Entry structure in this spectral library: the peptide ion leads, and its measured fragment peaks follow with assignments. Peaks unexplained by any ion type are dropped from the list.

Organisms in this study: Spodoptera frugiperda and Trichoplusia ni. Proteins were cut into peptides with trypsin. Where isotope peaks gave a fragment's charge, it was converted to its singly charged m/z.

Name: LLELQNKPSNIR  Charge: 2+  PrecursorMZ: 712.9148
175.12 | 15 = y1
199.18 | 39 = a2
225.12 | 2 = int LE-H2O
227.18 | 33 = b2
242.15 | 3 = int LQ
243.13 | 7 = int LE
353.18 | 10 = int ELQ-H2O
356.22 | 38 = b3
371.19 | 3 = int ELQ
441.31 | 3 = a4
469.30 | 7 = b4
470.25 | 3 = y8-NH3++
478.77 | 2 = y8++
489.28 | 3 = y4
526.80 | 3 = y9-NH3++
586.33 | 100 = y5
591.32 | 3 = y10-NH3++
811.44 | 8 = y7-NH3
828.47 | 58 = y7
939.50 | 11 = y8-NH3
956.53 | 59 = y8
1052.58 | 4 = y9-NH3
1069.61 | 61 = y9
1181.63 | 7 = y10-NH3
1198.65 | 65 = y10
1311.73 | 18 = y11
Probability: 0.99

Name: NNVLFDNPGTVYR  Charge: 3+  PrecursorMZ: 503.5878
120.08 | 23 = imm(F)
136.08 | 6 = imm(Y)
175.12 | 7 = y1
212.07 | 14 = b2-NH3
229.09 | 39 = b2
311.14 | 9 = b3-NH3
328.16 | 37 = b3
337.69 | 14 = y6-H2O++
338.18 | 25 = y2
437.25 | 14 = y3
441.25 | 7 = b4
538.30 | 25 = y4
577.31 | 8 = y5-H2O
595.32 | 54 = y5
674.36 | 33 = y6-H2O
692.37 | 100 = y6
903.43 | 6 = y8-H2O
904.42 | 8 = y8-NH3
921.44 | 5 = y8
1051.48 | 6 = y9-NH3
1068.51 | 5 = y9
Probability: 0.99

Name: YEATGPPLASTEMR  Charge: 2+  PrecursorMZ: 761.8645
136.08 | 13 = imm(Y)
175.12 | 31 = y1
265.12 | 40 = a2
293.11 | 37 = b2
501.26 | 53 = y9++
623.28 | 14 = y5
694.32 | 16 = y6
904.46 | 63 = y8
1001.51 | 41 = y9
1058.54 | 100 = y10
1159.57 | 33 = y11
1230.61 | 20 = y12
Probability: 0.99

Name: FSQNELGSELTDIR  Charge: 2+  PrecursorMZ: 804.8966
120.08 | 11 = imm(F)
175.12 | 7 = y1
198.09 | 1 = int SQ-H2O
207.11 | 4 = a2
216.10 | 4 = int SQ
217.10 | 2 = b2-H2O
226.08 | 4 = int NE-H2O
235.11 | 3 = b2
243.11 | 4 = int QN
244.09 | 4 = int NE
288.20 | 43 = y2
345.16 | 6 = b3-H2O
354.14 | 1 = int QNE-H2O
357.18 | 3 = int NEL
363.17 | 2 = b3
372.15 | 4 = int QNE
403.23 | 5 = y3
459.18 | 7 = int SQNE
477.21 | 3 = b4
504.28 | 6 = y4
588.24 | 2 = b5-H2O
589.22 | 5 = b5-NH3
606.25 | 8 = b5
617.36 | 10 = y5
702.31 | 2 = b6-NH3
746.41 | 10 = y6
833.44 | 18 = y7
872.45 | 6 = y8-H2O
890.46 | 100 = y8
985.53 | 3 = y9-H2O
1003.54 | 62 = y9
1114.58 | 5 = y10-H2O
1132.59 | 24 = y10
1228.62 | 1 = y11-H2O
1229.60 | 6 = y11-NH3
1246.63 | 41 = y11
1356.68 | 6 = y12-H2O
1357.66 | 7 = y12-NH3
1374.69 | 4 = y12
1443.70 | 2 = y13-H2O
1461.71 | 3 = y13
Probability: 0.99

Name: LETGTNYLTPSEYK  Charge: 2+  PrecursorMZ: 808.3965
129.10 | 3 = y1-H2O
136.08 | 18 = imm(Y)
147.11 | 6 = y1
159.08 | 4 = int TG
215.14 | 40 = a2
243.13 | 37 = b2
296.12 | 3 = int PSE-H2O
310.18 | 20 = y2
314.13 | 13 = int PSE
439.22 | 4 = y3
477.20 | 4 = int PSEY
526.25 | 6 = y4
623.30 | 100 = y5
706.35 | 3 = y6-H2O
724.35 | 50 = y6
837.44 | 55 = y7
1000.50 | 29 = y8
1114.54 | 22 = y9
1215.58 | 4 = y10
Probability: 0.99

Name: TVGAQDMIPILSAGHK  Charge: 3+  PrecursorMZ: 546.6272
129.10 | 3 = y1-H2O
147.11 | 2 = y1
157.10 | 2 = int VG
159.08 | 2 = int SA
173.13 | 42 = a2
183.15 | 7 = int IP-CO
201.12 | 13 = b2
211.15 | 3 = int IP
244.09 | 3 = int QD
257.13 | 3 = int GAQ
258.14 | 3 = b3
284.17 | 2 = y2
372.15 | 4 = int GAQD
375.13 | 3 = int QDM
411.75 | 14 = y8++
412.24 | 3 = y4
499.27 | 12 = y5
572.27 | 9 = b6
612.35 | 19 = y6
685.31 | 7 = b7-H2O
725.43 | 7 = y7
822.49 | 100 = y8
935.57 | 7 = y9
1066.62 | 3 = y10
Probability: 0.99